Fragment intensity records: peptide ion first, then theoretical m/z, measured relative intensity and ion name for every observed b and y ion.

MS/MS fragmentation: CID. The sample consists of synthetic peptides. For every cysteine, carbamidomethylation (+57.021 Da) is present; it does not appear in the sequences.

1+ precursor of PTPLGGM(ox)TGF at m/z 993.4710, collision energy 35
409.245 / 2 = b4
466.266 / 2 = b5
523.287 / 1 = b6
585.234 / 4 = y6
670.323 / 5 = b7
698.318 / 1 = y7
771.371 / 3 = b8
795.371 / 100 = y8
828.392 / 6 = b9
896.418 / 3 = y9

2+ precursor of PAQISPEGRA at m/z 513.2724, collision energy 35
169.097 / 8 = b2
265.140 / 8 = y5(2+)
297.156 / 66 = b3
303.178 / 17 = y3
308.656 / 2 = y6(2+)
365.198 / 1 = y7(2+)
410.240 / 40 = b4
429.227 / 14 = y8(2+)
432.220 / 3 = y4
464.746 / 2 = y9(2+)
468.749 / 20 = b9(2+)
497.272 / 34 = b5
529.273 / 63 = y5
616.305 / 100 = y6
723.367 / 6 = b7
729.389 / 52 = y7
857.448 / 27 = y8
928.485 / 8 = y9

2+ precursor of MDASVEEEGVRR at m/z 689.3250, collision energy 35
373.201 / 5 = y6(2+)
487.310 / 6 = y4
530.773 / 3 = y9(2+)
566.291 / 100 = y10(2+)
602.269 / 1 = b11(2+)
616.353 / 4 = y5
623.805 / 2 = y11(2+)
745.395 / 3 = y6
874.438 / 1 = y7
1203.531 / 4 = b11

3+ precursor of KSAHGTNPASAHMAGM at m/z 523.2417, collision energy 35
150.058 / 2 = y1
207.080 / 10 = y2
212.619 / 2 = b4(2+)
278.117 / 5 = y3
291.653 / 2 = b6(2+)
309.130 / 1 = y6(2+)
348.675 / 18 = b7(2+)
352.646 / 2 = y7(2+)
388.165 / 10 = y8(2+)
397.201 / 26 = b8(2+)
409.157 / 6 = y4
424.230 / 29 = b4
432.720 / 98 = b9(2+)
436.691 / 75 = y9(2+)
476.236 / 11 = b10(2+)
481.252 / 5 = b5
493.713 / 7 = y10(2+)
511.754 / 45 = b11(2+)
544.237 / 1 = y11(2+)
546.216 / 6 = y5
572.747 / 8 = y12(2+)
580.284 / 9 = b12(2+)
582.299 / 7 = b6
617.253 / 14 = y6
641.277 / 4 = y13(2+)
645.804 / 27 = b13(2+)
676.795 / 2 = y14(2+)
681.323 / 73 = b14(2+)
696.342 / 30 = b7
704.285 / 100 = y7
709.833 / 80 = b15(2+)
720.311 / 32 = y15(2+)
775.323 / 8 = y8
864.432 / 2 = b9
872.375 / 17 = y9
986.418 / 1 = y10

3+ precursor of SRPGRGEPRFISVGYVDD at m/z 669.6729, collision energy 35
249.072 / 15 = y2
277.662 / 8 = b5(2+)
370.694 / 85 = b7(2+)
497.270 / 23 = b9(2+)
554.316 / 100 = b5
627.347 / 23 = b11(2+)
720.397 / 8 = b13(2+)
740.380 / 92 = b7
748.908 / 38 = b14(2+)
830.439 / 92 = b15(2+)
867.409 / 15 = y8
879.974 / 54 = b16(2+)
882.439 / 77 = y16(2+)
937.487 / 15 = b17(2+)
1267.632 / 31 = y11

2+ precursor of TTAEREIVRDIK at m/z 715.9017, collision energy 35
450.743 / 9 = b8(2+)
514.814 / 20 = y8(2+)
528.793 / 14 = b9(2+)
559.283 / 6 = b5
586.307 / 100 = b10(2+)
630.393 / 11 = y5
642.849 / 14 = b11(2+)
688.326 / 9 = b6
743.477 / 6 = y6
801.410 / 6 = b7
872.520 / 6 = y7
900.479 / 6 = b8